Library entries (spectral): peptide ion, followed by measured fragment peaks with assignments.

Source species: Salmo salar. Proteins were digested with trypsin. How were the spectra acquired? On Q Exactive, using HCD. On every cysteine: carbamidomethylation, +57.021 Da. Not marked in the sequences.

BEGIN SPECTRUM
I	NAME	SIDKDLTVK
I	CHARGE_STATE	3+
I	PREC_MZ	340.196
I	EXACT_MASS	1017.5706
mass  intensity  Annotation
101.108  0.01  imm K
105.066  0.03
120.081  0.14
128.107  0.13
129.102  0.45  y1-18
130.086  0.21  y1-17
136.075  0.07
147.112  0.28  y1
155.118  0.04
158.092  0.02
159.076  0.03
173.128  1.00  a2
175.119  0.03
183.112  0.02  b2-18
184.107  0.01
191.117  0.05
198.123  0.04
199.107  0.02
199.181  0.01
201.123  0.08  b2
207.111  0.01
209.092  0.05
216.134  0.02  int(DK-28)
226.118  0.09
227.101  0.01
229.118  0.03  int(ID)
233.164  0.02
234.145  0.02
244.128  0.05  int(DK)
246.181  0.09  y2
249.158  0.04
261.155  0.02
298.086  0.02
312.154  0.07  int(DLT-18)
329.220  0.01  y3-18
330.165  0.04  int(DLT)
343.707  0.06  y6-17(2+)
347.228  0.08  y3
352.220  0.07  y6(2+)
357.211  0.02  int(IDK)
359.156  0.06  int(DKD)
385.214  0.01
390.213  0.04
400.728  0.03  y7-18(2+)
401.223  0.04  y7-17(2+)
402.244  0.03
404.249  0.02
409.735  0.08  y7(2+)
411.222  0.03
442.189  0.01
444.247  0.01  b4
460.313  0.05  y4
472.242  0.02  int(IDKD)
476.272  0.02
479.260  0.02
537.274  0.02
545.292  0.02
557.328  0.02  y5-18
559.268  0.01  b5
565.309  0.07
566.298  0.06
575.338  0.15  y5
703.427  0.03  y6
818.456  0.03  y7
END SPECTRUM
Conf.: high, 99%

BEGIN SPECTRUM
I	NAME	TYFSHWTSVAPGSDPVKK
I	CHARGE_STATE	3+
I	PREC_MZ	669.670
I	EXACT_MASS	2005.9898
mass  intensity  Annotation
102.055  0.06
110.072  0.03  imm H
111.044  0.03
119.049  0.33
120.081  0.32  imm F
129.055  0.06
129.102  0.18  y1-18
130.087  0.04  y1-17
136.076  1.00  imm Y
147.065  0.03
147.113  0.09  y1
155.081  0.05
159.091  0.03  imm W
165.076  0.06
175.119  0.03
177.102  0.07
187.071  0.07
197.128  0.03
205.097  0.07
215.140  0.03
237.123  0.19  a2
249.160  0.90
265.116  0.05  b2
275.207  0.04  y2
277.118  0.10
277.155  0.14
283.118  0.07
288.135  0.05
301.128  0.03
316.128  0.04
325.224  0.05  int(PVK)
334.140  0.07
357.140  0.12  int(PGSD)
361.028  0.03
405.228  0.04  y8-18(2+)
414.235  0.21  y8(2+)
445.170  0.05
449.754  0.03  y9(2+)
463.181  0.05
463.243  0.08
471.328  0.19  y4
484.733  0.05
540.243  0.03
563.249  0.04
592.288  0.07
622.787  0.05
642.787  0.03
651.302  0.13
681.356  0.05
706.818  0.11
715.822  0.21
730.409  0.10  y7
755.347  0.07
822.359  0.03  b6
827.465  0.24  y8
852.371  0.06
853.889  0.05
869.392  0.20
898.481  0.05
968.468  0.10
969.451  0.04
992.424  0.07  b8-18
1010.435  0.05  b8
1097.494  0.05
END SPECTRUM
Conf.: high, 99%

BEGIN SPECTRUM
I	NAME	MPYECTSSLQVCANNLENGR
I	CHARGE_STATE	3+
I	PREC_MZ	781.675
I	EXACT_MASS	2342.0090
mass  intensity  Annotation
101.071  0.37  imm Q
104.053  0.20  imm M
117.102  0.11
120.081  0.13
128.107  0.12
129.102  0.24
130.086  0.12
133.043  0.45  imm C(cam)
136.076  0.29  imm Y
141.066  0.12
143.118  0.13
147.113  0.18
158.093  0.14  y1-17
171.112  0.14
173.128  0.88  int(SL-28)
175.119  0.27  y1
183.112  0.22  int(SL-18)
187.144  0.24
200.140  0.13  int(QV-28)
201.123  0.67  int(SL)
204.080  0.19  int(CA-28)
227.102  0.12
228.134  0.13  int(QV)
229.095  0.14  int(NN)
229.118  0.18
232.075  0.10  int(CA)
232.141  0.28  y2
233.128  0.13
237.124  0.11
242.149  0.33  int(LQ)
244.165  0.12
246.125  0.15
260.107  0.12  int(VC)
316.151  0.28
346.183  0.59  y3
390.168  0.37  int(PYE)
392.164  0.11  b3
417.153  0.11
460.666  0.21
469.675  0.19
475.225  0.63  y4
521.209  0.16  b4
526.212  0.19
550.197  0.13  int(PYEC)
588.314  0.42  y5
590.232  0.12
656.763  0.12
702.350  0.36  y6
799.362  0.17  y7-17
807.300  0.11
816.395  0.69  y7
866.412  0.15
870.409  0.17  y8-17
887.432  0.76  y8
920.329  0.27
938.338  0.54  b8-18
956.347  0.28  b8
1030.428  0.24  y9-17
1047.461  1.00  y9
1049.453  0.14  y18-17(2+)
1051.414  0.12  b9-18
1069.441  0.12  b9
1146.524  0.41  y10
1197.483  0.18  b10
END SPECTRUM
Conf.: high, 99%

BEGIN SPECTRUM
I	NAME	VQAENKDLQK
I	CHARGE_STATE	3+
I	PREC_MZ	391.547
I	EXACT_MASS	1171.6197
mass  intensity  Annotation
101.071  0.03  imm Q
102.055  0.04  imm E
117.103  0.09
129.066  0.01
129.102  0.15  y1-18
130.086  0.08  y1-17
136.075  0.01
147.113  0.11  y1
149.023  1.00
154.097  0.01
155.082  0.05
167.034  0.19
172.108  0.02
173.092  0.06
182.093  0.01
183.077  0.03
194.081  0.02
200.105  0.01
201.087  0.02
201.123  0.02
211.108  0.04  b2-17
226.119  0.02
228.134  0.04  b2
240.134  0.02
242.151  0.01
243.145  0.01
257.161  0.03  y2-18
258.146  0.03  y2-17
275.171  0.01  y2
279.159  0.05
301.060  0.01
321.185  0.02
337.151  0.01
354.008  0.01
358.070  0.01
358.171  0.01  int(NKD)
373.216  0.03  y6(2+)
388.256  0.04  y3
428.733  0.01  y7-18(2+)
469.199  0.01
473.255  0.05  y8(2+)
503.278  0.03  y4
520.269  0.02
528.279  0.06  y9-18(2+)
528.771  0.08  y9-17(2+)
558.245  0.02
582.285  0.01
631.377  0.01  y5
669.283  0.02
728.391  0.01  y6-17
745.417  0.03  y6
782.368  0.01
874.461  0.02  y7
999.264  0.01
END SPECTRUM
Conf.: high, 99%

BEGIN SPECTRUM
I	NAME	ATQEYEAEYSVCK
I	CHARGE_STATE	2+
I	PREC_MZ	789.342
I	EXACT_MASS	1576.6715
mass  intensity  Annotation
100.076  0.15
101.071  0.96  imm Q
102.055  0.06  imm E
110.060  0.06
119.082  0.06
120.081  0.16
127.086  0.09
129.066  0.14
129.102  0.18  y1-18
130.086  0.18  y1-17
133.043  0.22  imm C(cam)
136.075  0.68  imm Y
145.097  0.35  a2
147.113  0.24  y1
155.081  0.67  b2-18
165.102  0.07
172.108  0.11
173.092  0.31  b2
195.076  0.11
201.087  0.14  int(EA)
212.103  0.27  int(TQ-18)
213.087  0.11
230.113  0.44  int(TQ)
240.097  0.38  int(QE-18)
241.081  0.21
247.108  0.06
258.108  0.56  int(QE)
260.106  0.08  int(VC)
265.117  0.11  int(EY-28)
275.101  0.07  int(EY-18)
283.139  0.54  b3-18
289.133  0.15  y2-18
290.116  0.11  y2-17
293.112  0.33  int(EY)
301.150  0.17  b3
307.143  1.00  y2
332.160  0.07
342.128  0.06
343.125  0.07
359.158  0.12  int(TQE)
364.151  0.12  int(YEA)
395.155  0.08
403.159  0.08  int(QEY-18)
404.144  0.18
406.211  0.24  y3
412.181  0.12  b4-18
421.171  0.09  int(QEY)
429.174  0.06
430.190  0.20  b4
475.179  0.06
493.245  0.43  y4
533.189  0.07
575.241  0.07  b5-18
656.307  0.44  y5
657.301  0.08
667.331  0.08
694.293  0.29  y11-18(2+)
785.348  0.24  y6
856.384  0.53  y7
967.404  0.07
985.427  0.38  y8
1148.490  0.38  y9
1149.478  0.16
1277.531  0.16  y10
END SPECTRUM
Conf.: high, 99%

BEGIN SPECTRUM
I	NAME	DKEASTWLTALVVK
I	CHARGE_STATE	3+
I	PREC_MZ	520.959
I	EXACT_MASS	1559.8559
mass  intensity  Annotation
104.053  0.03
120.081  0.15
129.102  0.22  y1-18
130.065  0.28
130.086  0.11  y1-17
132.081  0.07
136.076  0.08
145.097  0.07  int(TA-28)
147.112  0.19  y1
159.091  1.00  imm W
163.112  0.03
170.060  0.05
173.092  0.13  int(TA)
175.119  0.04
185.128  0.05  int(AL)
187.086  0.17  b3(2+)
187.144  0.03
209.092  0.05
213.160  0.04  int(LV)
217.136  0.03
226.118  0.07  b2-18
228.171  0.03  y2-18
244.129  0.07  b2
246.181  0.23  y2
255.149  0.03
260.139  0.05  int(TW-28)
268.166  0.07  int(LTA-18)
272.173  0.03
284.196  0.08  int(ALV)
286.176  0.30  int(LTA)
288.135  0.03  int(TW)
299.062  0.10
301.059  0.04
345.248  0.13  y3
355.162  0.04  b3-18
357.249  0.04
367.233  0.03
371.266  0.03
373.173  0.07  b3
385.243  0.17  int(TALV)
391.675  0.03
395.690  0.04
399.259  0.03  int(LTAL)
444.209  0.10  b4
447.776  0.04
456.780  0.03  y8-17(2+)
458.332  0.11  y4
480.317  0.03
484.313  0.04
498.322  0.05
526.212  0.04
529.370  0.19  y5
531.239  0.04  b5
596.270  0.07
597.248  0.03
614.278  0.06  b6-18
630.417  0.53  y6
632.287  0.13  b6
725.484  0.06  y7-18
743.499  0.22  y7
782.344  0.05
800.351  0.03  b7-18
818.368  0.09  b7
911.568  0.03  y8-18
END SPECTRUM
Conf.: high, 99%